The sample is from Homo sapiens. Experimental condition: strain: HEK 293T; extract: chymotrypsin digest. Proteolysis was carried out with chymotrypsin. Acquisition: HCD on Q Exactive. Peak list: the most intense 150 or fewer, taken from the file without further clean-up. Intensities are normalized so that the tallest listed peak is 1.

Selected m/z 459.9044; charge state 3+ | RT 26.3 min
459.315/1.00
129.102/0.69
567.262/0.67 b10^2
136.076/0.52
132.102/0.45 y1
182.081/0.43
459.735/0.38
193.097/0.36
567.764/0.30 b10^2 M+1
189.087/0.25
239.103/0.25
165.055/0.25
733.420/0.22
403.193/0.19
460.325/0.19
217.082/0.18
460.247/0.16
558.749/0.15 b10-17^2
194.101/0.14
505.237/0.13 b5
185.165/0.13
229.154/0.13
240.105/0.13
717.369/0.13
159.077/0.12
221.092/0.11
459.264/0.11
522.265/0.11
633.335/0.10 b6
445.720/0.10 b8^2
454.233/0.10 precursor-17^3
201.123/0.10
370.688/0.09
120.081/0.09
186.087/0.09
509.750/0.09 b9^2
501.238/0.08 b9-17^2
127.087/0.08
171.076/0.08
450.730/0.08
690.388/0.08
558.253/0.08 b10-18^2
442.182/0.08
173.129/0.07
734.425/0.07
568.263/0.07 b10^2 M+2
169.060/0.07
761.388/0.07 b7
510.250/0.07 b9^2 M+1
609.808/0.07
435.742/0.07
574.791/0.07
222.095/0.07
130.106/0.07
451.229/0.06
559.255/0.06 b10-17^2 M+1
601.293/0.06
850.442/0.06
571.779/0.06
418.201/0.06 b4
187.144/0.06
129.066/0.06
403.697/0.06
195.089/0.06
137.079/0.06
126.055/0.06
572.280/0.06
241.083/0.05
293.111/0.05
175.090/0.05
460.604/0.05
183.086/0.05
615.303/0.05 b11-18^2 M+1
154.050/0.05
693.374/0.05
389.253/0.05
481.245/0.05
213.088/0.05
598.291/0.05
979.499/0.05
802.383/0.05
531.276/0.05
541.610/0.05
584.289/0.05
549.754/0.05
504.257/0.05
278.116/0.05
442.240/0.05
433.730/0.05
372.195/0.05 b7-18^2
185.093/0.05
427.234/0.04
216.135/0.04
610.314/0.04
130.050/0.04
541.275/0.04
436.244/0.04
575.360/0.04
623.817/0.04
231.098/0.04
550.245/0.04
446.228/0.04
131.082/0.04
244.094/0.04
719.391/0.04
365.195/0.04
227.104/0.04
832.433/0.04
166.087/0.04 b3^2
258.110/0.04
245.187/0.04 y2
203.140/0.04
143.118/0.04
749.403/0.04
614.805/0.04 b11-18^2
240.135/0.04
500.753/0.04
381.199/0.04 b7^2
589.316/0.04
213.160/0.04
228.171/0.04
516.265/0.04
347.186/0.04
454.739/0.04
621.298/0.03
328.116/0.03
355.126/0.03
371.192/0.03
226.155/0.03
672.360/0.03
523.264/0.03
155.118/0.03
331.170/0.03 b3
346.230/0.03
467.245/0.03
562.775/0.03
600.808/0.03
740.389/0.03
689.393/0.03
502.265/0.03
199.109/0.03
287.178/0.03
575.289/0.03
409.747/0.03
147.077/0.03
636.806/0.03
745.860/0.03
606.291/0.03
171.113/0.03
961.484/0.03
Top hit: RSSSSKQEQDLL (0.99)
Calculated monoisotopic mass: 1376.6896 Da
Error: +1.3 ppm
Explained intensity: 20%
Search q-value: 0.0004
Source protein: Myb-binding protein 1A (MYBBP1A, Q9BQG0)
Location: 861-872
Species: Homo sapiens
Precursor neutral mass: 1376.691 Da